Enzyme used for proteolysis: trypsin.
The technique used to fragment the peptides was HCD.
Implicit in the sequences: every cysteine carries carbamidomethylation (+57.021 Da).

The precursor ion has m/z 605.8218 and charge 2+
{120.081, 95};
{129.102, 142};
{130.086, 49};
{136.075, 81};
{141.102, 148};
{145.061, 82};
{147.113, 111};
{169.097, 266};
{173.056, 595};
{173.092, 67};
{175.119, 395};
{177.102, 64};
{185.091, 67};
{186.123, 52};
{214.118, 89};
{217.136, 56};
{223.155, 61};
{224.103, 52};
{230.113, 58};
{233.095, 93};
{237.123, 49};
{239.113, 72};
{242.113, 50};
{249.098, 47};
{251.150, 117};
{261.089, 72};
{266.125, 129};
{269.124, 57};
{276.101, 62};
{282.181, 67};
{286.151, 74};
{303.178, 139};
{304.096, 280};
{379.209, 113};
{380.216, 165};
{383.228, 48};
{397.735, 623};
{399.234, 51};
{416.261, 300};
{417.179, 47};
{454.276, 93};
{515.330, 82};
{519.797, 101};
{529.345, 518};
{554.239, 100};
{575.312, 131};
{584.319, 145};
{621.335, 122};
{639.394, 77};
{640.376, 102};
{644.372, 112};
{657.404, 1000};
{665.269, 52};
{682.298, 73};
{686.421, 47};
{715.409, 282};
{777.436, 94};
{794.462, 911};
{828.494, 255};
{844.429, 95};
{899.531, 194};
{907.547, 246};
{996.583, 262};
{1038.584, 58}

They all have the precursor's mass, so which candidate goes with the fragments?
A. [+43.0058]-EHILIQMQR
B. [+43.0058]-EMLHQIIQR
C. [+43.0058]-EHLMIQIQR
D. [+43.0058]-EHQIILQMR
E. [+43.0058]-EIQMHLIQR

Candidate B: [+43.0058]-EMLHQIIQR. Matching the b and y ions to the spectrum gives 6 for A, 16 for B, 8 for C, 5 for D and 8 for E.

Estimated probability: 99%
Labelled peaks:
145.061	a1
173.056	b1
175.119	y1
223.155	internal LH-CO
251.150	internal LH
266.125	internal HQ
276.101	a2
286.151	y2-NH3
303.178	y2
304.096	b2
379.209	internal LHQ
397.735	y6++
399.234	y3-NH3
416.261	y3
417.179	b3
454.276	y7++
519.797	y8++
529.345	y4
554.239	b4
640.376	y5-NH3
657.404	y5
665.269	b5-NH3
682.298	b5
777.436	y6-NH3
794.462	y6
907.547	y7
1038.584	y8